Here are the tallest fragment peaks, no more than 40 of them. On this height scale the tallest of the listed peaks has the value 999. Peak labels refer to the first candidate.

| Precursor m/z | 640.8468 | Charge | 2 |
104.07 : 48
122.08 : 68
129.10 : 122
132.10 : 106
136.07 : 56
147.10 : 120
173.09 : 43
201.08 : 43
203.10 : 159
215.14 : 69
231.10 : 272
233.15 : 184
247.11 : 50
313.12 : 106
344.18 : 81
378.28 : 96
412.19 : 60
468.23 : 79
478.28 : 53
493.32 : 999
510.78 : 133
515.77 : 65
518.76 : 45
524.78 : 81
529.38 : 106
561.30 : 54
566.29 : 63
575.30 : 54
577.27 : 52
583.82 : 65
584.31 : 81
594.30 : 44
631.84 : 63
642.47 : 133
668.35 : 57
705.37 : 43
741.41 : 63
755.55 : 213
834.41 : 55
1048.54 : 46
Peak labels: y2 (233.15), y1 (132.10), b9++ (524.78), b6-H2O++ (344.18), b8++ (468.23), y2-H2O (215.14), b9-H2O++ (515.77), precursor-H2O++ (631.84), b10-H2O++ (566.29), b7 (834.41), b10++ (575.30), b5 (577.27), b9 (1048.54), b6 (705.37)
Top hit: REGSFKETITL
Certainty: very high
PTMs: none | Chemical formula: C56H93N15O19 | Mass error: +1.4 ppm | Intensity explained: 24% | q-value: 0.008 | Protein's organism: Homo sapiens | Measured neutral mass: 1279.679 Da | Stretches of unproven order: R1-F5

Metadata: Species sampled: Homo sapiens. No protease was used to prepare these peptides. The measurements used Q Exactive as the mass spectrometer and HCD for fragmentation.